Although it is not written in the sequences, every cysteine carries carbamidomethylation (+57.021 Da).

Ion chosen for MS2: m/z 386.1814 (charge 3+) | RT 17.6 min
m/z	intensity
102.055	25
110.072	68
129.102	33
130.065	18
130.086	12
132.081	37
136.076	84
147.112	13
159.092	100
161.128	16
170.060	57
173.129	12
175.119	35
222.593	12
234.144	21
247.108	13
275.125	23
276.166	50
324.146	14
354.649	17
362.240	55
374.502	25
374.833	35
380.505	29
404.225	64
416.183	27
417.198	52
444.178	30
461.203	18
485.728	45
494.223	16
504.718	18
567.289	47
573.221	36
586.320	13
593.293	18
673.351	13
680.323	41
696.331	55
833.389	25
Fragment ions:
* 175.12 = y1
* 276.17 = y2
* 404.23 = y3
* 567.29 = y4
* 696.33 = y5
* 833.39 = y6
* 417.20 = y6 2+
* 485.73 = y7 2+
* 324.15 = b2
* 461.20 = b3
* 380.51 = precursor-NH3 3+
* 275.13 = internal HH
* 102.06 = imm E
* 110.07 = imm H
* 136.08 = imm Y
* 159.09 = imm W
Proposed sequence: WHHEYQTR
Probability correct: 0.99
Also possible: none in contention
Modified residues: none
Intensity explained: 55%
From protein: Lipopolysaccharide-responsive and beige-like anchor protein (LRBA, P50851)
Species: Homo sapiens
Observed mass: 1155.522 Da
Order not fixed by the main ion series: none

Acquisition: Origin (species): Homo sapiens. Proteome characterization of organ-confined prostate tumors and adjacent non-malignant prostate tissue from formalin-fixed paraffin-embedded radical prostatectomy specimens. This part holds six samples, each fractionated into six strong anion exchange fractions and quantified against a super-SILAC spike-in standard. The sample: material: prostate tissue, FFPE radical prostatectomy; extract: whole cell protein extract, FASP digest; method: super-SILAC spike-in, SAX fractionation, Q Exactive. The protease used was trypsin. Precursors were fragmented using HCD.